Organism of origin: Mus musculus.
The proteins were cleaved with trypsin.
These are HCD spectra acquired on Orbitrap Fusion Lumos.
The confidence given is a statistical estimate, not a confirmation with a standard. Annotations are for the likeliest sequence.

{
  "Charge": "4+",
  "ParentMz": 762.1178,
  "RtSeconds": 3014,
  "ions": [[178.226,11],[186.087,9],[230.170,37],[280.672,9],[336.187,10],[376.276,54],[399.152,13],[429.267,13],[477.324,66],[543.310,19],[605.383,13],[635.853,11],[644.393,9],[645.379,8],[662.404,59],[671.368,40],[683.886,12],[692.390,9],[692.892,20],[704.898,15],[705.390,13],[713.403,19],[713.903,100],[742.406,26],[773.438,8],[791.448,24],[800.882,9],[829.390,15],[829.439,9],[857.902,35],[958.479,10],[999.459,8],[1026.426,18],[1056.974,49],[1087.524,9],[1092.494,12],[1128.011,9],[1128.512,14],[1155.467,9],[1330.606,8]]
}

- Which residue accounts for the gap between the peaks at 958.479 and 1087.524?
  Difference 129.045, in line with glutamate (E) (residue mass 129.043).

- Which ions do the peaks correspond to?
  y1 at 376.28, y2 at 477.32, y3 at 605.38, y4 at 662.40, y5 at 791.45, b2 at 429.27, b4 at 543.31, b5 at 671.37, b6 at 742.41, b7 at 829.44, b8 at 958.48, b9 at 1087.52, b12 at 1330.61, b14++ at 800.88, b15++ at 829.39, b16++ at 857.90, b19++ at 999.46, b20++ at 1056.97, b21++ at 1092.49, b22++ at 1128.01, y4-H2O at 644.39, y4-NH3 at 645.38, y5-H2O at 773.44, internal QG at 186.09, internal PGED at 399.15, whole tag at 230.17, b22++ M+1 at 1128.51

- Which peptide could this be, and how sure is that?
  [+229.1629]-AQGGQASEEGADRNGGPGEDAAEGQTK[+229.1629] [0.99]